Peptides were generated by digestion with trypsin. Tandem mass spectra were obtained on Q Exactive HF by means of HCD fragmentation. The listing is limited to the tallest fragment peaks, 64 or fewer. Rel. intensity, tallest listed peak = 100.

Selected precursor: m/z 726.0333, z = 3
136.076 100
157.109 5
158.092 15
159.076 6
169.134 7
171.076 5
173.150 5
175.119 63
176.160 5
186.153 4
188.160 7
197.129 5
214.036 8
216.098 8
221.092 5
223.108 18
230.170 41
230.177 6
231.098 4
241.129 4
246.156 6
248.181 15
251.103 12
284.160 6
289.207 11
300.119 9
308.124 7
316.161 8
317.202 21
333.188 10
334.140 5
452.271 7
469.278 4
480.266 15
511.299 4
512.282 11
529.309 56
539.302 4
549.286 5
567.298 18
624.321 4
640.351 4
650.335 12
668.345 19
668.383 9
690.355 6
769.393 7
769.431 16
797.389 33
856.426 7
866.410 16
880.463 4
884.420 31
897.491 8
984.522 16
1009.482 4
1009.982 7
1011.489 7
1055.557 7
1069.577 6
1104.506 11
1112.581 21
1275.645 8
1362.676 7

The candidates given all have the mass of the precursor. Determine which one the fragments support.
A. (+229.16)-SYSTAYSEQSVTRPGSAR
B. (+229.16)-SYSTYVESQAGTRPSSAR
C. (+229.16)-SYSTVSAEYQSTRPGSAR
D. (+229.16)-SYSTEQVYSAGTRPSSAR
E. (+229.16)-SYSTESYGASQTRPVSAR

Answer: E, (+229.16)-SYSTESYGASQTRPVSAR. Totals of matched b and y ions: 7 for A, 7 for B, 7 for C, 9 for D and 12 for E.

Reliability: almost certain
Labelled peaks:
- 136.076: imm. Y
- 157.109: y(1)-H2O
- 158.092: y(1)-NH3
- 159.076: int AS
- 169.134: int PV-CO
- 175.119: y(1)
- 197.129: int PV
- 216.098: int SQ
- 221.092: int YG
- 223.108: int YS-CO
- 230.170: whole tag
- 231.098: int TE
- 246.156: y(2)
- 251.103: int YS
- 284.160: int PVS
- 289.207: a(1)
- 308.124: int SYG
- 316.161: y(3)-NH3
- 317.202: b(1)
- 333.188: y(3)
- 452.271: a(2)
- 480.266: b(2)
- 511.299: y(5)-H2O
- 512.282: y(5)-NH3
- 529.309: y(5)
- 539.302: a(3)
- 549.286: b(3)-H2O
- 567.298: b(3)
- 640.351: a(4)
- 650.335: b(4)-H2O
- 668.345: b(4)
- 668.383: y(6)-NH3
- 690.355: y(13) 2+
- 769.393: a(5)
- 769.431: y(7)-NH3
- 797.389: b(5)
- 856.426: a(6)
- 866.410: b(6)-H2O
- 884.420: b(6)
- 897.491: y(8)-NH3
- 984.522: y(9)-NH3
- 1055.557: y(10)-NH3
- 1104.506: b(8)
- 1112.581: y(11)-NH3
- 1275.645: y(12)-NH3
- 1362.676: y(13)-NH3